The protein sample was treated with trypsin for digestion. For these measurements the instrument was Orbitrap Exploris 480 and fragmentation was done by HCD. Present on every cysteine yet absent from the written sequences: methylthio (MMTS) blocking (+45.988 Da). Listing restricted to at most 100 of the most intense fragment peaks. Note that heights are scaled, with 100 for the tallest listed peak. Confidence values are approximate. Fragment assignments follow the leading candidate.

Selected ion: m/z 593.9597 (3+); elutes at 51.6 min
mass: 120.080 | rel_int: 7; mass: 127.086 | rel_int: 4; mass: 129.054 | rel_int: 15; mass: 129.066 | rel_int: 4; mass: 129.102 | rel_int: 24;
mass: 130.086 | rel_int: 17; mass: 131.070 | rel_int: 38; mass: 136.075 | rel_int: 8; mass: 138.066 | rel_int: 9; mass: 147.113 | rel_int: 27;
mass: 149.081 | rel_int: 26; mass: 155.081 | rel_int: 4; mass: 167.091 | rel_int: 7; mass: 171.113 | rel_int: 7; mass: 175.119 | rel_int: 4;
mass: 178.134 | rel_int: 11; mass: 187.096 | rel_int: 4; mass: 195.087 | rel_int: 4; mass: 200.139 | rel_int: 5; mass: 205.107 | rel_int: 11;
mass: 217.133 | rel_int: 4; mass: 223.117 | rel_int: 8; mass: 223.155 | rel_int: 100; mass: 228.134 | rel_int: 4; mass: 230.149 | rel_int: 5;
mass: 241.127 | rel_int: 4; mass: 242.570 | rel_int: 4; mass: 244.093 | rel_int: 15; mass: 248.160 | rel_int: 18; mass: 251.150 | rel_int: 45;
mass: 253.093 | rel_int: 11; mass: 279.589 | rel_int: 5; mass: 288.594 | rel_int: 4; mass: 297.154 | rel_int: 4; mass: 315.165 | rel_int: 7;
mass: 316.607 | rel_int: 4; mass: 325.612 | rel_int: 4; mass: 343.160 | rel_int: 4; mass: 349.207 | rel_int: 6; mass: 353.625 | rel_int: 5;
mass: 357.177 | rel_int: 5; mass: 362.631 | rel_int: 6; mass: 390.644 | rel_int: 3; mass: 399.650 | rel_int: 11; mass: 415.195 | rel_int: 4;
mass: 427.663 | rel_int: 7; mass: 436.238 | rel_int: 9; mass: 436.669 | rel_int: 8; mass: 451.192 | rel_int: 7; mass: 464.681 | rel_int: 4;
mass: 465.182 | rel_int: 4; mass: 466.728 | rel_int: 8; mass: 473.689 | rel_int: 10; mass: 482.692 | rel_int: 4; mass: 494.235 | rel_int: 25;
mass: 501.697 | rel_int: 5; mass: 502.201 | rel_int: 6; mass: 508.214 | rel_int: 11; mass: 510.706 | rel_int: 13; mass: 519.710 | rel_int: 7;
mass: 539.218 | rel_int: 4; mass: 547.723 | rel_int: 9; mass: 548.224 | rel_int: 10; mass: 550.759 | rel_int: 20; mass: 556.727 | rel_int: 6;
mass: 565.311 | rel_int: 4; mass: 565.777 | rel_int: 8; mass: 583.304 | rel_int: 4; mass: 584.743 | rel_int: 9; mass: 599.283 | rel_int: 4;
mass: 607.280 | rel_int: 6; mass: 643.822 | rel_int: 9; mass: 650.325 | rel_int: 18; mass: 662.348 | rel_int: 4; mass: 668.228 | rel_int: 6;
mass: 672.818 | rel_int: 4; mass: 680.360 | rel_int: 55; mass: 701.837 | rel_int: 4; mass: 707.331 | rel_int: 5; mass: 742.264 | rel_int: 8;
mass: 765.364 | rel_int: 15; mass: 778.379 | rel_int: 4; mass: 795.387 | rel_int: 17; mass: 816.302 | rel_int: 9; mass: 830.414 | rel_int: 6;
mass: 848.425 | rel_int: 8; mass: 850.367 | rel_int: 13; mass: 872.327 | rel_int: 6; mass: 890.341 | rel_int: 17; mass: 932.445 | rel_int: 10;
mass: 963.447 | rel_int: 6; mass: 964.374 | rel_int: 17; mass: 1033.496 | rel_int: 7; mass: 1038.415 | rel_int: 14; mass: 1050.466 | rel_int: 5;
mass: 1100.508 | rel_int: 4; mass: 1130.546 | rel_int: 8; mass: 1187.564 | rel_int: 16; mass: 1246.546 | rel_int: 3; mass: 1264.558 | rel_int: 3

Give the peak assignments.
120.080	immonium F
127.086	internal GP-CO
129.066	internal GA
129.102	y1-H2O
130.086	y1-NH3
147.113	y1
155.081	internal GP
171.113	internal IG
223.155	a2
230.149	y2-H2O
244.093	internal GAD
248.160	y2
251.150	b2
253.093	internal HD
297.154	b6 2+
343.160	internal GADV
349.207	y3
357.177	internal IGAD
436.238	y4
451.192	internal PTHD
466.728	y8 2+
494.235	b5
550.759	b11 2+
565.777	y10 2+
583.304	y5
599.283	b12 2+
643.822	y12 2+
650.325	b7
662.348	y6-H2O
672.818	b13 2+
680.360	y6
707.331	b14-H2O 2+
765.364	y15 2+
795.387	y7
830.414	b9-H2O
848.425	b9
932.445	y8
1033.496	y9
1100.508	b11
1130.546	y10
1187.564	y11

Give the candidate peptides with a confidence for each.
{"HIGADVGPTHDPFSTTK": "very strong"}

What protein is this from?
NF-kappa-B-activating protein C-terminal domain-containing protein (AXG93_2145s1080, A0A176VYD0), residues 363 to 379.

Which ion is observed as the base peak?
The ion at m/z 223.155 is a2, corresponding to the first 2 residues (HI), charge 1+, minus CO.